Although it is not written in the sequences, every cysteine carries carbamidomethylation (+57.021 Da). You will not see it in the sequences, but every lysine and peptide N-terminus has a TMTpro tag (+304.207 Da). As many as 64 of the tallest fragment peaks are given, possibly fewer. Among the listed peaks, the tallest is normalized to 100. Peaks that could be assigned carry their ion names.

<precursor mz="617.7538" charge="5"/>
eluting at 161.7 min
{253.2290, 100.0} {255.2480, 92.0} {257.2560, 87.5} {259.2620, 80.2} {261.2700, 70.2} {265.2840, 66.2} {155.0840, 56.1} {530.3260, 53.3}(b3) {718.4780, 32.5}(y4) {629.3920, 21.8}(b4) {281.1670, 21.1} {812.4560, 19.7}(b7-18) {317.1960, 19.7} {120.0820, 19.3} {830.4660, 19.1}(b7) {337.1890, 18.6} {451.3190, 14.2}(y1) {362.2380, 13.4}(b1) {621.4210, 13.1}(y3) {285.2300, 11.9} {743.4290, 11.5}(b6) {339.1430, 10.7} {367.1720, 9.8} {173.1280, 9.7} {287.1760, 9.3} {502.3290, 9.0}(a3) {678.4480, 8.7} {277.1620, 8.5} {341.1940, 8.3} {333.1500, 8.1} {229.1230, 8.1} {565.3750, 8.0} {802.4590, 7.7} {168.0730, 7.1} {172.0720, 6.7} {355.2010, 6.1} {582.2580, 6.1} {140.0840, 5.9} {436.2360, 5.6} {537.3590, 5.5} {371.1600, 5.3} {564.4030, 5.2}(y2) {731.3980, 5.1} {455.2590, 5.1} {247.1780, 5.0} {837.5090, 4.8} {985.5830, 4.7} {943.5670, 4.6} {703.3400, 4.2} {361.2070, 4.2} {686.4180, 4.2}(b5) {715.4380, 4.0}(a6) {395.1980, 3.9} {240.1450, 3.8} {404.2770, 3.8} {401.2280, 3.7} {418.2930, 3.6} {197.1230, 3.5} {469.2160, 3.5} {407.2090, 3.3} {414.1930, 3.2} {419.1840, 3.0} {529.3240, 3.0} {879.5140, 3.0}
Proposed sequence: GPAVGGSLPGISVQGLEGNLQMPGIK (prob. 90%)
Modifications: only the fixed ones
Formula: C124[13C]14H232N32[15N]4O40S
Calculated monoisotopic mass: 3083.7298 Da
Precursor error: +0.9 ppm
Share of listed intensity explained: 20%
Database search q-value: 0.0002
Neutral mass: 3083.733 Da

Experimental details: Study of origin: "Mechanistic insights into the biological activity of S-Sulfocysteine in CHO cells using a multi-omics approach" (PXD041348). Sample origin: Cricetulus griseus. Conditions of this sample: run type: fraction series; strain: CHO-K1 GS; material: cells; extract: tryptic peptides, high pH reversed-phase fraction; fraction: fraction 4. Protein digestion was performed with trypsin. What were the spectra measured on? timsTOF Pro.